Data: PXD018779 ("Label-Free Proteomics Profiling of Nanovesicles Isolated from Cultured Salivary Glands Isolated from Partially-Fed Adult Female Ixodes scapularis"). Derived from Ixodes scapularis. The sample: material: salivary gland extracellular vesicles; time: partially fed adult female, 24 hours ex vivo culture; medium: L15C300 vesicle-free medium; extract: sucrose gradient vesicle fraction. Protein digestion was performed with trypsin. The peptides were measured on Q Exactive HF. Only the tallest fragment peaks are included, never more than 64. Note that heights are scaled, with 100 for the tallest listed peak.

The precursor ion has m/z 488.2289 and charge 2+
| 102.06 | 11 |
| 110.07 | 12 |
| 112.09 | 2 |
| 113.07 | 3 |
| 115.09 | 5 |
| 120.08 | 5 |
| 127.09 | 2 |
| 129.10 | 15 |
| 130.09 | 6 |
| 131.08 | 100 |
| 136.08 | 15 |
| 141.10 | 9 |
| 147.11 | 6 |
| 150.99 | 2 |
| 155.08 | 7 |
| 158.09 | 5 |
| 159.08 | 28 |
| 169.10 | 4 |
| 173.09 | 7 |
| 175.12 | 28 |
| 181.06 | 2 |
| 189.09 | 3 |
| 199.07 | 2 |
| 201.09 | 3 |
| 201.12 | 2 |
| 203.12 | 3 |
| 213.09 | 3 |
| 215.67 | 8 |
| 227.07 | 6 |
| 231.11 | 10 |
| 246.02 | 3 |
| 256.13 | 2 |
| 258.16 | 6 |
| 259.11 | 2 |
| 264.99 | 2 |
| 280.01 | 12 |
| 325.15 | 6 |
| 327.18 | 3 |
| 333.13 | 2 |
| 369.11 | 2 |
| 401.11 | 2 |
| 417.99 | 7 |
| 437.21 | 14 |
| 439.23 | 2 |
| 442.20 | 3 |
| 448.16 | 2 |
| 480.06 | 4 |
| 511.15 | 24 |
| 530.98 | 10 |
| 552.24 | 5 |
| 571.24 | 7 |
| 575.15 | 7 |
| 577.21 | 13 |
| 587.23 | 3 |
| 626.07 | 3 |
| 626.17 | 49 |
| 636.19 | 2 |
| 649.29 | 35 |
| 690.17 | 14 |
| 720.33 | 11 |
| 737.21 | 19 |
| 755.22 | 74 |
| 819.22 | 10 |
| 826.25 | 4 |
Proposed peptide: TGPAPDFDR
Conf.: secure
Modifications: none; Molecular formula: C42H62N12O15; Calculated monoisotopic mass: 974.4458 Da; Intensity explained: 36%; Backbone bonds with an ion: 6 of 8; Source protein: glutathione transferase (IscW_ISCW005930, B7PNJ9); Position in protein: 35-43; Taxon: Ixodes scapularis; Neutral mass: 974.443 Da
Annotated peaks: a2 (131.08); y5 (649.29); y1 (175.12); b2 (159.08); y3 (437.21); y6 (720.33); y5++ (325.15); y1-NH3 (158.09); Imm-F (120.08); y4 (552.24); b3 (256.13); Imm-R-NH3 (112.09)